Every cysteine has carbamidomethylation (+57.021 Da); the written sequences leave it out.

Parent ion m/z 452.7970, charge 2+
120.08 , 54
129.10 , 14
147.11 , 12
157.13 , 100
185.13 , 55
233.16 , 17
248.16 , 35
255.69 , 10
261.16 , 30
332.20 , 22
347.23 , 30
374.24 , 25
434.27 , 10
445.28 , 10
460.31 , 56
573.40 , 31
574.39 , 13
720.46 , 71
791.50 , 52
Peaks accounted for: a2 = 157.13 | y6 = 720.46 | y4 = 460.31 | b2 = 185.13 | imm F = 120.08 | y7 = 791.50 | y2 = 248.16 | y5 = 573.40 | y3 = 347.23 | int. FI = 261.16 | int. FII = 374.24 | b3 = 332.20 | int. FI-CO = 233.16 | y1-H2O = 129.10 | y1 = 147.11 | b4 = 445.28
Match: LAFIIVTK (prob. 99%)
Chemical formula: C45H77N9O10
Mass error: +0.1 ppm
Intensity explained: 95%
Cleavages seen: 7 of 7
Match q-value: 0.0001
Organism: Caenorhabditis elegans
Neutral mass: 903.579 Da
Stretches of unproven order: none

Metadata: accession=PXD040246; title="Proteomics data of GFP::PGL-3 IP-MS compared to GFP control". Material from Caenorhabditis elegans was analysed. Immunoprecipitation-mass spectrometry was used to identify protein components of PGL granules in heat-stressed Caenorhabditis elegans embryos. GFP::PGL-3 was pulled down with GFP-Trap beads from extracts of embryos grown at 26 °C and compared with a GFP-only control pull-down. Experimental condition: material: embryos; treatment: heat stress (26 °C); extract: GFP-Trap immunoprecipitation. Protease for the digest: trypsin. The instrument was Orbitrap Exploris 480, and the fragmentation method was HCD.